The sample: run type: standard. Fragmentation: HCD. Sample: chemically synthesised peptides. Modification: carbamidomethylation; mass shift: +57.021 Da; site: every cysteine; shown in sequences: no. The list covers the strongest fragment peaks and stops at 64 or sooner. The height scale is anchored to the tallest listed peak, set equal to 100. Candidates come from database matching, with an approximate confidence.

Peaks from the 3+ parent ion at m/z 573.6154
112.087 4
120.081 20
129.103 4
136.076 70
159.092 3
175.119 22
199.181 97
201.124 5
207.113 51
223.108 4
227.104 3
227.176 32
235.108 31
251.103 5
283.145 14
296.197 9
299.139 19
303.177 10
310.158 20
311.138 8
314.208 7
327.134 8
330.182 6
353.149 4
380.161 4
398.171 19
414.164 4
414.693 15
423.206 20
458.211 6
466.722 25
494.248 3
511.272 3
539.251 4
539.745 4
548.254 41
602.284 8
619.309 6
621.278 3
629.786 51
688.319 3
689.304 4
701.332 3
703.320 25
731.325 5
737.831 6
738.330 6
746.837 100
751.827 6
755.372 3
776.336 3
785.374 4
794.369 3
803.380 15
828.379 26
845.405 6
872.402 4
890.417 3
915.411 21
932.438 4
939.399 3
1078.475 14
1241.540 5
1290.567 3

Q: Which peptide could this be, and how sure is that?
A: LLSFYYSPECRGAR
P(correct): 99%

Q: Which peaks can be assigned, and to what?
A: 175.12 is y1; 303.18 is y3; 619.31 is y5; 310.16 is y5++; 845.41 is y7; 423.21 is y7++; 932.44 is y8; 466.72 is y8++; 548.25 is y9++; 629.79 is y10++; 703.32 is y11++; 746.84 is y12++; 803.38 is y13++; 227.18 is b2; 314.21 is b3; 602.28 is y5-NH3; 731.33 is y6-NH3; 828.38 is y7-NH3; 414.69 is y7-NH3++; 915.41 is y8-NH3; 458.21 is y8-NH3++; 1078.48 is y9-NH3; 539.25 is y9-H2O++; 539.75 is y9-NH3++; 1241.54 is y10-NH3; 621.28 is y10-NH3++; 737.83 is y12-H2O++; 738.33 is y12-NH3++; 794.37 is y13-H2O++; 296.20 is b3-H2O; 199.18 is a2; 201.12 is LS internal; 207.11 is SF-CO internal; 223.11 is YS-CO internal; 227.10 is PE internal; 235.11 is SF internal; 251.10 is YS internal; 283.15 is FY-CO internal; 299.14 is YY-CO internal; 311.14 is FY internal; 327.13 is YY internal; 380.16 is SFY-H2O internal; 398.17 is SFY internal; 414.16 is YYS internal; 112.09 is Imm-R-NH3; 120.08 is Imm-F; 136.08 is Imm-Y

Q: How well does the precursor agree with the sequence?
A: The error is -0.1 ppm, given a calculated m/z of 573.6155.

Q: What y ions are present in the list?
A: y1, y3, y5, y7, y8, y9, y10, y11, y12 and y13.